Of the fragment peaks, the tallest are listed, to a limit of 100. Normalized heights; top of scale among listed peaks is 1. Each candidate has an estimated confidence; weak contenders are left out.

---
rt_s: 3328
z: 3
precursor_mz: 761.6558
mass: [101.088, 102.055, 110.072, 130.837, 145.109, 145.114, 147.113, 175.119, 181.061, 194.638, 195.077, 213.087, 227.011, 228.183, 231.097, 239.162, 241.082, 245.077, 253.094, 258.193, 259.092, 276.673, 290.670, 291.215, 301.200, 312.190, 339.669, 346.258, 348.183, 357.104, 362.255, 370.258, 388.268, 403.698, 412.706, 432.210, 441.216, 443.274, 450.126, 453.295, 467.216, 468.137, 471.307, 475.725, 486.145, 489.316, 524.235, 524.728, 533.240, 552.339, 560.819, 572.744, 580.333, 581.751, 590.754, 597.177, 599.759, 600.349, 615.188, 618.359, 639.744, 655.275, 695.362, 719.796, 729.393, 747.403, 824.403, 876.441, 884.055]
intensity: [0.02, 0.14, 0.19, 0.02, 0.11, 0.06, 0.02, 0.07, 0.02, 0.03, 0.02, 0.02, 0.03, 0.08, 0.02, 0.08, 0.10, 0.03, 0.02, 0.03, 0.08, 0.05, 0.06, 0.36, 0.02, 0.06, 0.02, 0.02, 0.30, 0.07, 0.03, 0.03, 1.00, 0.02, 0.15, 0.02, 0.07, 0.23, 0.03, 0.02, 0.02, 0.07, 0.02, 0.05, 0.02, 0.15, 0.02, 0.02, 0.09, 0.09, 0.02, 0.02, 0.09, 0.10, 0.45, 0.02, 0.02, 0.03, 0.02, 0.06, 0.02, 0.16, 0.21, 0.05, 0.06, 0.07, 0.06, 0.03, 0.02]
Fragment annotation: 102.055 -> immonium E, 110.072 -> immonium H, 145.109 -> intact tag, 194.638 -> y2^2+, 213.087 -> ET-18 internal, 231.097 -> ET internal, 241.082 -> EE-18 internal, 245.077 -> DE internal, 253.094 -> HD internal, 258.193 -> b1, 259.092 -> EE internal, 290.670 -> b4^2+, 291.215 -> y1, 339.669 -> b5-17^2+, 348.183 -> b5^2+, 370.258 -> y2-18, 388.268 -> y2, 403.698 -> b6-18^2+, 412.706 -> b6^2+, 432.210 -> b7-18^2+, 441.216 -> b7^2+, 443.274 -> b3, 471.307 -> y3-18, 475.725 -> b8-98^2+, 489.316 -> y3, 533.240 -> b9-98^2+, 552.339 -> a4, 580.333 -> b4, 590.754 -> b10-98^2+, 600.349 -> y4-18, 618.359 -> y4, 639.744 -> b10^2+, 655.275 -> b11-98^2+, 695.362 -> b5, 719.796 -> b12-98^2+, 729.393 -> y5-18, 747.403 -> y5, 824.403 -> b6, 876.441 -> y6
Likeliest peptide: [+144.1021]-LANHDEGS[+79.9663]DDEEEETPK[+144.1021]
Probability: 99%
Modifications: an iTRAQ 4-plex tag on the N-terminus, phosphorylation on S8 and an iTRAQ 4-plex tag on K17
Precursor mass error: -0.5 ppm
Intensity explained: 81%
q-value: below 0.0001
Protein match: Coiled-coil and C2 domain-containing protein 1A (Cc2d1a, Q8K1A6)
Protein positions: 428-444
Species: Mus musculus
Neutral mass: 2281.946 Da

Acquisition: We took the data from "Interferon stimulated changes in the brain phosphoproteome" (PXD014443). Organism of origin: Mus musculus. Sample details: material: primary astrocytes; extract: singly phosphorylated peptides; fraction: 2. The digestion used trypsin. Mass spectrometer used: Q Exactive.